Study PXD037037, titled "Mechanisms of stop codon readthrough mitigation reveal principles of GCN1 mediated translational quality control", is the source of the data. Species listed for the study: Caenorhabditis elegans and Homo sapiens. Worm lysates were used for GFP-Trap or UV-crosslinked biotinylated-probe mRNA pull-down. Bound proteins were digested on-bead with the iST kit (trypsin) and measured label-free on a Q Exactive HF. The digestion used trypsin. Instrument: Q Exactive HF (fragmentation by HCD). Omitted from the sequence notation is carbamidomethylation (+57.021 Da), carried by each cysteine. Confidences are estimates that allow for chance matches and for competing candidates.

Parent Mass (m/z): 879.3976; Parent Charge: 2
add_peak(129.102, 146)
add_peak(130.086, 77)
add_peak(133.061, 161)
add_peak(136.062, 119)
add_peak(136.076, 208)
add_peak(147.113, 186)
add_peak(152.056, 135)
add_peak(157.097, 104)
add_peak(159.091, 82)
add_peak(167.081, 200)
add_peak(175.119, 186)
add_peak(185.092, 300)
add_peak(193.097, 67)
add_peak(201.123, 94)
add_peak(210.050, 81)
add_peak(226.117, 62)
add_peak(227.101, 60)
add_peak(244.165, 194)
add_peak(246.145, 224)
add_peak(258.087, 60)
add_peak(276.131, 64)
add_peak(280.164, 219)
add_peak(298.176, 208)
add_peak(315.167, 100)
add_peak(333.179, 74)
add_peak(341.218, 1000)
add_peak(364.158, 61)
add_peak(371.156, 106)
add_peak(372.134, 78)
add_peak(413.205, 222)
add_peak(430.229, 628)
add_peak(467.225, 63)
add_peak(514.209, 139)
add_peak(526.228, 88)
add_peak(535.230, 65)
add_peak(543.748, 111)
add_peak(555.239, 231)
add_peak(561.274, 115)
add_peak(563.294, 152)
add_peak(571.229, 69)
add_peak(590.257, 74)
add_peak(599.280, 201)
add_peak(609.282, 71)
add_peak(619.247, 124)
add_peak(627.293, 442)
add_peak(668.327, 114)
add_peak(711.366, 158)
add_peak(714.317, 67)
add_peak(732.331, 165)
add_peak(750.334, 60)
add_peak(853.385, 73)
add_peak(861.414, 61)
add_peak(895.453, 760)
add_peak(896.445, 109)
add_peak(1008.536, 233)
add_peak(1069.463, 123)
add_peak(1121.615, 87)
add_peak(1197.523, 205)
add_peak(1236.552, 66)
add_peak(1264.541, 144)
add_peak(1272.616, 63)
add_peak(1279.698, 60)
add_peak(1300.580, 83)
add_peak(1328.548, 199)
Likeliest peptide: M(ox)AASHLPESEQMPSLN
P(correct): 80%
Other candidates: MAASH(ox)LPESEQMPSLN - 15%
Same sequence; the site is what is uncertain.
Protein: Vitellogenin-2 (vit-2, P05690)
Location: 77-92
Precursor neutral mass: 1756.781 Da
What each peak is for the first candidate: 133.061 y1, 246.145 y2, 333.179 y3, 430.229 y4, 561.274 y5, 514.209 b5, 627.293 b6, 853.385 b8, 1069.463 b10, 535.230 b10 2+, 1197.523 b11, 315.167 y3-H2O, 413.205 y4-NH3, 226.117 b3-CH4SO, 563.294 b6-CH4SO, 609.282 b6-H2O, 526.228 b10-H2O 2+, 590.257 b11-H2O 2+, 280.164 internal-PSL-H2O, 298.176 internal-PSL